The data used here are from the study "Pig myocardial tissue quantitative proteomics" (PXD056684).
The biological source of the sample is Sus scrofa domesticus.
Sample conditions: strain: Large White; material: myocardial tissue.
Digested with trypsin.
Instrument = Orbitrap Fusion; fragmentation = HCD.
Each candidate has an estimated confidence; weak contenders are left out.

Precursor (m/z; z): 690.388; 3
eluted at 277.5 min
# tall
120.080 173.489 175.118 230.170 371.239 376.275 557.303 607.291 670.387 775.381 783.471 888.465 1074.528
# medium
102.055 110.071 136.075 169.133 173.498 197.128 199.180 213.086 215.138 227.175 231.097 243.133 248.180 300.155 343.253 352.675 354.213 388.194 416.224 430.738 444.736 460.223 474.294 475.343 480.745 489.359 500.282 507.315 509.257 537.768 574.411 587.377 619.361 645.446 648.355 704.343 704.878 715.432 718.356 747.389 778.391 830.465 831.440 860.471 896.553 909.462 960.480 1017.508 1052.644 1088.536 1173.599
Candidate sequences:
#1 [+229.1629]-N[+0.9840]DFPAIEGVLLLGEPVR: 0.98
Elemental formula: C92[13C]4H154N21[15N]O28
Monoisotopic mass: 2068.1407 Da
Matched intensity: 61%
Bonds covered: 14 of 16
Residues whose order the peaks leave open: N1-D2, P15-V16
Ion assignments: y1+ at 175.12, y3+ at 371.24, y4+ at 500.28, y5+ at 557.30, y6+ at 670.39, y7+ at 783.47, y8+ at 896.55, y10+ at 1052.64, b2+ at 460.22, b3+ at 607.29, b4+ at 704.34, b5+ at 775.38, b6+ at 888.47, b7+ at 1017.51, b8+ at 1074.53, b9+ at 1173.60, y3-NH3+ at 354.21, a5+ at 747.39, a6+ at 860.47, int. PV-CO at 169.13, int. PV at 197.13, int. LL-CO at 199.18, int. IE-CO at 215.14, int. LL at 227.18, int. IE at 243.13, int. IEG at 300.16, imm. E at 102.06, imm. F at 120.08, whole tag at 230.17